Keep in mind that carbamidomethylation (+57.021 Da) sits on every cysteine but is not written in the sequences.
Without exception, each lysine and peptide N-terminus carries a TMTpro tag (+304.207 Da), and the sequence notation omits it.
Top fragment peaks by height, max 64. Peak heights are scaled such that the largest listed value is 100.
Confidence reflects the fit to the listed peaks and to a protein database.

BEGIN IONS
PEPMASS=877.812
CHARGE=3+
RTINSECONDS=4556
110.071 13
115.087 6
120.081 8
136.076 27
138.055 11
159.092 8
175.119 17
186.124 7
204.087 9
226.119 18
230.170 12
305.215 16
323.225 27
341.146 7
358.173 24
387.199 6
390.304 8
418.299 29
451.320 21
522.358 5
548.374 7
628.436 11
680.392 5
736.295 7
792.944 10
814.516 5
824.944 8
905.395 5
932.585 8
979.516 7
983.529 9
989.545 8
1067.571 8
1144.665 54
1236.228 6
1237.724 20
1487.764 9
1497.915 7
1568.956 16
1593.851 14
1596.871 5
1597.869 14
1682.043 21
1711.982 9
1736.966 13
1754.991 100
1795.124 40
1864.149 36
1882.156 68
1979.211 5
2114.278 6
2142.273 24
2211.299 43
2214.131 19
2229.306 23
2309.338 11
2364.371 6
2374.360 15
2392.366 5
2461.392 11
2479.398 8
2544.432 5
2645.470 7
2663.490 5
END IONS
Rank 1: LPLWQQACADPN(deam)KIPDR
Est. probability: 75%
Other contenders: n/a
Ion assignments: 159.092 = imm. W | 175.119 = y1 | 305.215 = intact tag | 387.199 = y3 | 390.304 = a1 | 418.299 = b1 | 628.436 = b3 | 814.516 = b4 | 932.585 = y5 | 1144.665 = y7 | 1487.764 = b10 | 2214.131 = y16

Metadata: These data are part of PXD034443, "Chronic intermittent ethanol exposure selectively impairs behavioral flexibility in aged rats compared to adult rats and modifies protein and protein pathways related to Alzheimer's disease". Sample source (organism): Rattus norvegicus. Sample details: material: hippocampus; time: young adult (8 weeks old at start); tmt mix: ethanol gavage and water gavage rats; fraction: 11. The peptides result from digestion with trypsin. Measurements were performed with Q Exactive HF as the instrument.